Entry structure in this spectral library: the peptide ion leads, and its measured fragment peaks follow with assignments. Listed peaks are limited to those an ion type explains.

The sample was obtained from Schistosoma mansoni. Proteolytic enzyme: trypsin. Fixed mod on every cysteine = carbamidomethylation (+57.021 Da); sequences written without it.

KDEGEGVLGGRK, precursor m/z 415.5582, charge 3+
417.257[1000] = y4
530.341[812] = y5
86.096[433] = imm. L/I
616.258[356] = b6
129.102[271] = y1-H2O
715.325[245] = b7
598.247[92] = b6-H2O
687.331[82] = a7
686.431[81] = y7
147.113[72] = y1
559.237[72] = b5
130.086[58] = y1-NH3
360.236[55] = y3
265.674[53] = y5 2+
430.194[52] = b4
697.316[49] = b7-H2O
599.237[44] = b6-NH3
244.129[35] = b2
384.236[31] = LGGR internal
513.316[31] = y5-NH3
226.082[29] = GEG-H2O internal
412.183[27] = b4-H2O
101.108[23] = a1
303.214[21] = y2
88.040[19] = imm. D
698.305[19] = b7-NH3
244.093[19] = GEG internal
629.408[19] = y6
226.119[17] = b2-H2O
355.160[15] = b3-H2O
Confidence in the match: confident, 99%